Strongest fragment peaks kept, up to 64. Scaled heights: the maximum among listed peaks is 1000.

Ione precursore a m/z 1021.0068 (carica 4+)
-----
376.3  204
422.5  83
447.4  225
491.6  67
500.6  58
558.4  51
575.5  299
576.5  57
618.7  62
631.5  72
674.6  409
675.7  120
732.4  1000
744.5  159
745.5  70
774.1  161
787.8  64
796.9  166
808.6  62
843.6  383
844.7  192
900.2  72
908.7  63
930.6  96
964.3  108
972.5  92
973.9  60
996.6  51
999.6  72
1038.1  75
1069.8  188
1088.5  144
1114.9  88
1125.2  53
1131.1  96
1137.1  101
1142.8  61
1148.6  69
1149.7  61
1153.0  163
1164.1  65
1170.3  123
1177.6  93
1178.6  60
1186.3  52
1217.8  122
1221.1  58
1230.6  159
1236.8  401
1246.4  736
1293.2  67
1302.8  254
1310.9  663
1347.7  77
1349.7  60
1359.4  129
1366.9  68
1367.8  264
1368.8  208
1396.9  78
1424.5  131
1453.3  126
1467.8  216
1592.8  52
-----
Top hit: unknown
Measured neutral mass: 4079.998 Da

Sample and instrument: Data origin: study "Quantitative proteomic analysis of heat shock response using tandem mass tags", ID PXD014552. Organism: Saccharomyces cerevisiae. The sample: run type: fraction series; method: TMT 2-plex, multinotch SPS-MS3, Orbitrap Fusion; fraction: super-fraction 1. Fragment tolerance: 0.5 m/z.